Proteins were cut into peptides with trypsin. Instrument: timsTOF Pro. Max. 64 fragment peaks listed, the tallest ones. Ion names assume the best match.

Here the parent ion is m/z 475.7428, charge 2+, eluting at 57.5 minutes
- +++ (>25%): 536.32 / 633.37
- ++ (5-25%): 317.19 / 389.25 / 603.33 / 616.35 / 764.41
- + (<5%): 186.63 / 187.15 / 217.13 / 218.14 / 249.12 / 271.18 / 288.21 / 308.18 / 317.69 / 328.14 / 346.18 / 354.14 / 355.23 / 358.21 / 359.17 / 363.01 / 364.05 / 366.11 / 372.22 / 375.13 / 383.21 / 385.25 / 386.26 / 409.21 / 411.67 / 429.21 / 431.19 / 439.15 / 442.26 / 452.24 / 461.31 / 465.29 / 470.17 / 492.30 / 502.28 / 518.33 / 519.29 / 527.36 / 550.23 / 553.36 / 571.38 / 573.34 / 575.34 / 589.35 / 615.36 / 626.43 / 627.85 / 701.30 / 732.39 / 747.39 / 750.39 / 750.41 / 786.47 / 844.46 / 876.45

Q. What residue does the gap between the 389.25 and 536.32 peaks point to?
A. That is a gap of 147.07, so it matches phenylalanine (F) (residue mass 147.07).

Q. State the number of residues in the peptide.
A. It has 8 residues.

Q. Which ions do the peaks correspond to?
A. 288.21 (y2 +LR) | 389.25 (y3 +T) | 536.32 (y4 +F) | 633.37 (y5 +P) | 317.19 (y5²⁺) | 764.41 (y6 +M) | 271.18 (y2-NH3) | 372.22 (y3-NH3) | 519.29 (y4-NH3) | 615.36 (y5-H2O) | 616.35 (y5-NH3) | 308.18 (y5-H2O²⁺) | 747.39 (y6-NH3) | 346.18 (internal PFT)

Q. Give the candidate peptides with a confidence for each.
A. DAMPFTLR
Posterior probability: 0.99
Other possibilities: none

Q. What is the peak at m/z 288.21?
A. The ion y2 accounts for m/z 288.21: the last 2 residues (LR), charge 1+.

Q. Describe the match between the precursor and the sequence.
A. The deviation from the calculated m/z of 475.7418 is +2.0 ppm.

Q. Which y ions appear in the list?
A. y2, y3, y4, y5 and y6.